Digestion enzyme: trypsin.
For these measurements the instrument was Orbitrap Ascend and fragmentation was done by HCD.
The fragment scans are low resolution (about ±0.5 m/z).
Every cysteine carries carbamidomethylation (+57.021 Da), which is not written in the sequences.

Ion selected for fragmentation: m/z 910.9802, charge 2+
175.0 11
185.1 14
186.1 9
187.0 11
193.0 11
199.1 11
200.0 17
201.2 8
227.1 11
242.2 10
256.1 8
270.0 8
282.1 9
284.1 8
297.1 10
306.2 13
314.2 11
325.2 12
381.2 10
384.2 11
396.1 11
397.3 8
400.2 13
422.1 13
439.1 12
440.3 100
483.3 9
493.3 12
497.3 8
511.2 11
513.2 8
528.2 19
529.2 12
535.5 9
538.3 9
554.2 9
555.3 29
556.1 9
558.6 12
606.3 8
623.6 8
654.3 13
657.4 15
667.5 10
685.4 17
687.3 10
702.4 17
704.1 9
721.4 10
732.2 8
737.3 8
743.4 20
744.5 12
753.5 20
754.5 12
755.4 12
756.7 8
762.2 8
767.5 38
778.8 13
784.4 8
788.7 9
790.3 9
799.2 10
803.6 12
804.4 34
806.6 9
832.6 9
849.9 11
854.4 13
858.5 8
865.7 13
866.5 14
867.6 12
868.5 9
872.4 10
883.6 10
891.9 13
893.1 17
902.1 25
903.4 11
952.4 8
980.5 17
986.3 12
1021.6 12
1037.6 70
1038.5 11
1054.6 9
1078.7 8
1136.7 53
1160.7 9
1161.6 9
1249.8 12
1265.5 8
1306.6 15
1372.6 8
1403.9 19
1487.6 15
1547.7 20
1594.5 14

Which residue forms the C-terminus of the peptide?
Arginine [R].

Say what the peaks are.
y1 185.1
y4 440.3
y5 555.3
y6 654.3
y7 767.5
y8 866.5
y9 980.5
y10 1037.6
y11 1136.7
y12 1249.8
y13 1306.6
y14 1403.9
y14++ 702.4
y17++ 854.4
b7 685.4
b8 784.4
b11 1054.6
y3-H2O 325.2
y5-NH3 538.3
b4-H2O 400.2
b5-H2O 497.3
b6-H2O 554.2
a7 657.4
y2 or b2-H2O 256.1
y16 or b16-H2O 1547.7
precursor-H2O++ 902.1
y5 isotope 556.1
y10 isotope 1038.5

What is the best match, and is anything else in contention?
LCSGPGIVGNVLVDPSAR[Label:13C(6)15N(4)]
Confidence: 0.99

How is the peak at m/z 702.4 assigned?
The ion observed at m/z 702.4 is y14++. It represents the last 14 residues (PGIVGNVLVDPSAR), charge 2+.